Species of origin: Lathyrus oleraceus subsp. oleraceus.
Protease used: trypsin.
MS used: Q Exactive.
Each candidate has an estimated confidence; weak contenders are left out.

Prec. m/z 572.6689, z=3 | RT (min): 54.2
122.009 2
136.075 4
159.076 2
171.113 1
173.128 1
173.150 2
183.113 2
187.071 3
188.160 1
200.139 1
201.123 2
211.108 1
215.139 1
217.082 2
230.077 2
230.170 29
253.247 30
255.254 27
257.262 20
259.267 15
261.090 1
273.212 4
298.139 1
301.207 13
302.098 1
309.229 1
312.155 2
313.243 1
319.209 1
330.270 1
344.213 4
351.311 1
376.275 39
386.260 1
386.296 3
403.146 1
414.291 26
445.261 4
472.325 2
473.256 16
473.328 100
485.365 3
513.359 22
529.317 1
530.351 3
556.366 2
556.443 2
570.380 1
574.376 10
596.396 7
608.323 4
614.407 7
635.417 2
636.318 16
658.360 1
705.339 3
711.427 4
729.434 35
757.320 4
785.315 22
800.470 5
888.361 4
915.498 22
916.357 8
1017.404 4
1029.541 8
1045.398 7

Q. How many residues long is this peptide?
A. Residues: 12.

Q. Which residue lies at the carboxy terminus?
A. That is lysine (K).

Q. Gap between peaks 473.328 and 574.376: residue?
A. gap=101.048; residue=threonine (T); residue mass=101.048

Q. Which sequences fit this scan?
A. [TMT6plex]-ALVTDADNLTPK[TMT6plex], near certain

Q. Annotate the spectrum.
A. 376.275 y1, 473.328 y2, 574.376 y3, 301.207 b1, 414.291 b2, 513.359 b3, 614.407 b4, 729.434 b5, 800.470 b6, 915.498 b7, 1029.541 b8, 556.366 y3-H2O, 596.396 b4-H2O, 711.427 b5-H2O, 273.212 a1, 386.296 a2, 485.365 a3, 159.076 internal DA-CO, 173.128 internal VT-CO, 183.113 internal VT-H2O, 187.071 internal DA, 201.123 internal VT, 215.139 internal LT, 217.082 internal TD, 230.077 internal DN, 302.098 internal DAD, 403.146 internal TDAD, 230.170 cleaved tag

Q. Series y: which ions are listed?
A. y1, y2 and y3.

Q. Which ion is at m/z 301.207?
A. The m/z 301.207 peak is b1, meaning the first residue (A), charge 1+.

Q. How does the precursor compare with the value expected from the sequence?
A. We calculate m/z 572.6696, so the error is -1.3 ppm.